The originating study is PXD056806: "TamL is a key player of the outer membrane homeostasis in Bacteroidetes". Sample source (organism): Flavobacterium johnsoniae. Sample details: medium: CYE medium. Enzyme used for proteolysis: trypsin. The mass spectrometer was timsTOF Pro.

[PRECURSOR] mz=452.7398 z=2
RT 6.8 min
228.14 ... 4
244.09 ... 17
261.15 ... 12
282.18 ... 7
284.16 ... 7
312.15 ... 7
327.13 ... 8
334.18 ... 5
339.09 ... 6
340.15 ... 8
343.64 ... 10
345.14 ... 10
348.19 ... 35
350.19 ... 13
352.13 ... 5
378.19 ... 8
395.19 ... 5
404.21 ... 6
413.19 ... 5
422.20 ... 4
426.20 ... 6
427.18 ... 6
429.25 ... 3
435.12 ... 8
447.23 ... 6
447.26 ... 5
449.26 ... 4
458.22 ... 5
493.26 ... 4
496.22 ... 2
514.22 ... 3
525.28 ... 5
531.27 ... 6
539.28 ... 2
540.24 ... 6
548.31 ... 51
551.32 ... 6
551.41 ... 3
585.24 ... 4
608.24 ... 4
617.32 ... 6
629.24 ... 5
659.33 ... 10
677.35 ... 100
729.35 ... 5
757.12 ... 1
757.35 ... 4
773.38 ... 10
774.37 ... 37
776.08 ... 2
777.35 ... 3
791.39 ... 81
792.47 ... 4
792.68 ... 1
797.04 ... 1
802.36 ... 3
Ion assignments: 261.15 y2, 348.19 y3, 447.26 y4, 548.31 y5, 677.35 y6, 791.39 y7, 228.14 b2, 458.22 b4, 429.25 y4-H2O, 659.33 y6-H2O, 773.38 y7-H2O, 774.37 y7-NH3, 340.15 b3-NH3, 539.28 b5-H2O, 244.09 NE internal, 327.13 NET-H2O internal, 345.14 NET internal
Candidates:
- INETVSNK	99%
PTMs: none
Intensity explained: 67%
Bond coverage: 6 of 7
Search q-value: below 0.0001
Taxon: Flavobacterium johnsoniae